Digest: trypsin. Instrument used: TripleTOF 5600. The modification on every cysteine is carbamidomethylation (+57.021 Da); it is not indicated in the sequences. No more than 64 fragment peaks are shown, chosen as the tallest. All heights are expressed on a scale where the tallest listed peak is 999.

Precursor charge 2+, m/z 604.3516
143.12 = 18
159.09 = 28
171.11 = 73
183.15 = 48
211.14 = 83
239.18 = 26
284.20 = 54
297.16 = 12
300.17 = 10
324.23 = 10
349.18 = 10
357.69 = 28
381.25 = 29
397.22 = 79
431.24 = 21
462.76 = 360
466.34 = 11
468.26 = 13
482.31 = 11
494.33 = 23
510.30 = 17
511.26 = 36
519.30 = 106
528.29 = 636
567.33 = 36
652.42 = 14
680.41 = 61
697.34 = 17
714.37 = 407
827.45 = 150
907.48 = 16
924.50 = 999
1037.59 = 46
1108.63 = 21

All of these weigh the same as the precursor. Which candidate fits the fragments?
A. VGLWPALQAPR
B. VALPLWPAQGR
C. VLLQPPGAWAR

Answer: B
Matched b and y ions by option: 1 for A, 15 for B and 1 for C.

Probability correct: 0.99
Ions assigned: 431.24 is y4 | 528.29 is y5 | 714.37 is y6 | 357.69 is y6++ | 827.45 is y7 | 924.50 is y8 | 462.76 is y8++ | 1037.59 is y9 | 519.30 is y9++ | 1108.63 is y10 | 171.11 is b2 | 284.20 is b3 | 381.25 is b4 | 494.33 is b5 | 680.41 is b6 | 511.26 is y5-NH3 | 697.34 is y6-NH3 | 349.18 is y6-NH3++ | 907.48 is y8-NH3 | 143.12 is a2 | 466.34 is a5 | 652.42 is a6 | 183.15 is LP-CO internal | 211.14 is LP internal | 297.16 is PAQ internal | 300.17 is LW internal | 324.23 is LPL internal | 397.22 is PLW internal | 468.26 is LWPA internal | 510.30 is LPLW internal | 159.09 is W immonium